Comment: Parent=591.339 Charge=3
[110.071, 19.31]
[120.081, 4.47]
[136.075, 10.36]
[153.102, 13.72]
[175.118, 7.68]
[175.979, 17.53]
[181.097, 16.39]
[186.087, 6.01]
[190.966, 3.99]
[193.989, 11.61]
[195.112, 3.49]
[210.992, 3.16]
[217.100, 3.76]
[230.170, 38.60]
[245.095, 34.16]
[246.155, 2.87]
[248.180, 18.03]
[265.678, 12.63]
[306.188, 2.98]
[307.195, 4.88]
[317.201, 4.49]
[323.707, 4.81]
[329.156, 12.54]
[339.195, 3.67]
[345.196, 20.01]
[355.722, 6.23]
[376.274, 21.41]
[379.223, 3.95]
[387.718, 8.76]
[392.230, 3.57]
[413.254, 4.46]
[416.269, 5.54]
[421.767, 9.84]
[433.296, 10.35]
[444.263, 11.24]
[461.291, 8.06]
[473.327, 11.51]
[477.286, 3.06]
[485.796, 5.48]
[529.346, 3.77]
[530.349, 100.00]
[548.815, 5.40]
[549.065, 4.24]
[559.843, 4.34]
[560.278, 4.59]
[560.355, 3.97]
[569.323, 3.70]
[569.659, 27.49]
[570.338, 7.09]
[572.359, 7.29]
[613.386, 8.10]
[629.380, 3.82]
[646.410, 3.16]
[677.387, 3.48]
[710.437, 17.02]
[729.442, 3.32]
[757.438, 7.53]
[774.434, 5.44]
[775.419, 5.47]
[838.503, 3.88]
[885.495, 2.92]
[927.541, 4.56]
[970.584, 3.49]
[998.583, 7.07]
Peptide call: DVK(+229.16)GQIGAPM(+15.99)PGK(+229.16)
Est. probability: 0.99
Mods: a TMT 6/10/11-plex tag on K3, oxidation on M10 and a TMT 6/10/11-plex tag on K13
Elemental formula: C72[13C]8H136N18[15N]2O22S
Theoretical neutral mass: 1771.0068 Da
Backbone bonds with an ion: 9 of 12
Observed mass: 1770.995 Da
What each peak is:
| m/z | ion |
|---|---|
| 230.17 | cleaved tag |
| 265.68 | y3^2 |
| 306.19 | b4-H2O^2 |
| 307.20 | y4-CH4SO^2 |
| 339.20 | y4^2 |
| 355.72 | y5-CH4SO^2 |
| 376.27 | y1 |
| 379.22 | b5^2 |
| 387.72 | y5^2 |
| 416.27 | y2-NH3 |
| 433.30 | y2 |
| 530.35 | y3 |
| 572.36 | b3 |
| 613.39 | y4-CH4SO |
| 629.38 | b4 |
| 677.39 | y4 |
| 710.44 | y5-CH4SO |
| 729.44 | a5 |
| 757.44 | b5 |
| 774.43 | y5 |
| 927.54 | b7 |
| 970.58 | a8 |
| 998.58 | b8 |

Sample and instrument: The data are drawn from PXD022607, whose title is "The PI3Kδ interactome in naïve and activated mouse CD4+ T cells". The sample is from Mus musculus. Protease: trypsin. Instrument: Q Exactive Plus; fragmentation: HCD.